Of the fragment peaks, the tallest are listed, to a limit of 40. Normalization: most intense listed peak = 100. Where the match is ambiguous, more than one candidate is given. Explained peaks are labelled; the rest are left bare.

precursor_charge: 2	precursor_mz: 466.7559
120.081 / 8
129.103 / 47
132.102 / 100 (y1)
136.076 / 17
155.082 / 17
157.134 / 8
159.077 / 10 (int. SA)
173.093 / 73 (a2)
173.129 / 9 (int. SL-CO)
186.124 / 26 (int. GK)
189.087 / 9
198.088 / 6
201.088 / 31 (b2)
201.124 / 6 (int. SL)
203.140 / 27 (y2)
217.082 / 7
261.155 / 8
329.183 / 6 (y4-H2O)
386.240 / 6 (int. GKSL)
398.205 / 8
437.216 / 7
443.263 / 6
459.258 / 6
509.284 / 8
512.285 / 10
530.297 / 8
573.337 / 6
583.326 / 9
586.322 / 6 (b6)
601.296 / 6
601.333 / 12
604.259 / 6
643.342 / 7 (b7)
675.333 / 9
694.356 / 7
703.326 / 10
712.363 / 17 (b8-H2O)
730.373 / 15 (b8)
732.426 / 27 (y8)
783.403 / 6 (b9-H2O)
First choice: AEGKSLGSAL
Match confidence: 0.99
PTMs: none
Precursor mass error: -0.2 ppm
Source protein: Tripartite motif-containing protein 29 (TRIM29, Q14134)
Position in protein: 51-60
Organism: Homo sapiens
Stretches of unproven order: A1-E2, G3-L6

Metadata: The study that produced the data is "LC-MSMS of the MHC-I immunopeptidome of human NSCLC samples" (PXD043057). Organism(s): Homo sapiens. Sample details: material: lung tumor tissue; clinical group: non-small cell lung carcinoma; extract: MHC class I immunoprecipitation (W6/32), eluted peptides. Enzyme field: none; sample not digested. The instrument in this experiment was orbitrap.